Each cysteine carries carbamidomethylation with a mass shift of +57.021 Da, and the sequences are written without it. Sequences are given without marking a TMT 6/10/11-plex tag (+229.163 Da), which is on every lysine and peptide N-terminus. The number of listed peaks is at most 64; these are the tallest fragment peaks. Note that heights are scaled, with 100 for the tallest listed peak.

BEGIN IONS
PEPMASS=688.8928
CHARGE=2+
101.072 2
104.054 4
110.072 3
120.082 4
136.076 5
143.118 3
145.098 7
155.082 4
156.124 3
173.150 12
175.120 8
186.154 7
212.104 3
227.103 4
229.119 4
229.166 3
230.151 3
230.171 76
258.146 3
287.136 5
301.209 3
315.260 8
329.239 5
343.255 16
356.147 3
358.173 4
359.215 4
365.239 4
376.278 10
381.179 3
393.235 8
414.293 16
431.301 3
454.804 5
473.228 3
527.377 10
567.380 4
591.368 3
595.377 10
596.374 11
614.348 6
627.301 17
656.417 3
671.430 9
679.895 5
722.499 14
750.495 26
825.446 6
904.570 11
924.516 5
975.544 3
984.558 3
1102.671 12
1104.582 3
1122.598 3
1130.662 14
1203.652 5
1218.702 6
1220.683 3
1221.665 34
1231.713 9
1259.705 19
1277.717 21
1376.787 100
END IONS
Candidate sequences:
  YKPGPEEV: 98%
Modified residues: only the fixed ones; Elemental formula: C58[13C]8H103N11[15N]2O18; Theoretical neutral mass: 1375.7753 Da; Precursor mass error: -3.1 ppm; Share of listed intensity explained: 53%; Protein's organism: Cupriavidus necator; Observed mass: 1375.771 Da; Peptide ends: one end was not made by the enzyme
Ions assigned:
* 136.076 = Imm-Y
* 229.119 = y(2)-H2O
* 230.171 = cleaved tag
* 356.147 = int PEE
* 365.239 = a(1)
* 381.179 = int PGPE
* 393.235 = b(1)
* 473.228 = y(4)
* 627.301 = y(6)
* 679.895 = parent-H2O++
* 722.499 = a(2)
* 750.495 = b(2)
* 904.570 = b(4)
* 984.558 = y(7)
* 1102.671 = a(6)
* 1130.662 = b(6)
* 1231.713 = a(7)
* 1259.705 = b(7)
* 1376.787 = parent

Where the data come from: The biological source of the sample is Cupriavidus necator H16. Experimental condition: strain: H16; material: cells. Protease used: trypsin. Instrument = Q Exactive. Where isotope peaks gave a fragment's charge, it was converted to its singly charged m/z.